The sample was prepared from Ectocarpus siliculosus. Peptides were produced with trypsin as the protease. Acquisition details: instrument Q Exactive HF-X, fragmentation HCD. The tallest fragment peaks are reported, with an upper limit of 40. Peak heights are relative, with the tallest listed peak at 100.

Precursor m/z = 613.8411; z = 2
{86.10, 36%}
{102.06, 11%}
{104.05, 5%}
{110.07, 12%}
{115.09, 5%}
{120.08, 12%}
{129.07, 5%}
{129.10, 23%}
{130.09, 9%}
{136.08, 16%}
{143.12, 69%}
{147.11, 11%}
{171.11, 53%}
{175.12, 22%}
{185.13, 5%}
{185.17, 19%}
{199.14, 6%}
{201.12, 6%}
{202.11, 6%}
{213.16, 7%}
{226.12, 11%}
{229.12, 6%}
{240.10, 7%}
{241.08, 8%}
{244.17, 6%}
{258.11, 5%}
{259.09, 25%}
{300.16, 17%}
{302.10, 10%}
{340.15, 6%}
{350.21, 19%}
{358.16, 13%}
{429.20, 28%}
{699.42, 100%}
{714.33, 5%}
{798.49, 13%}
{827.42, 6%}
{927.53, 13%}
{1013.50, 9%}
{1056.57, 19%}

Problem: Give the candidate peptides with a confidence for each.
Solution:
  AVEEVPQSLVR (near certain)

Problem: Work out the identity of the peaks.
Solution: 86.10 imm. L/I | 102.06 imm. E | 143.12 a2 | 171.11 b2 | 175.12 y1 | 185.17 LV-CO internal | 201.12 SL internal | 213.16 LV internal | 226.12 PQ internal | 229.12 VE internal | 241.08 EE-H2O internal | 259.09 EE internal | 300.16 b3 | 340.15 VEE-H2O internal | 350.21 y6(2+) | 358.16 VEE internal | 429.20 b4 | 699.42 y6 | 798.49 y7 | 927.53 y8 | 1056.57 y9

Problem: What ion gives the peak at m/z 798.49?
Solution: m/z 798.49, ion y7, the last 7 residues (VPQSLVR), charge 1+.

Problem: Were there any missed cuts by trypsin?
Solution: No missed cleavages.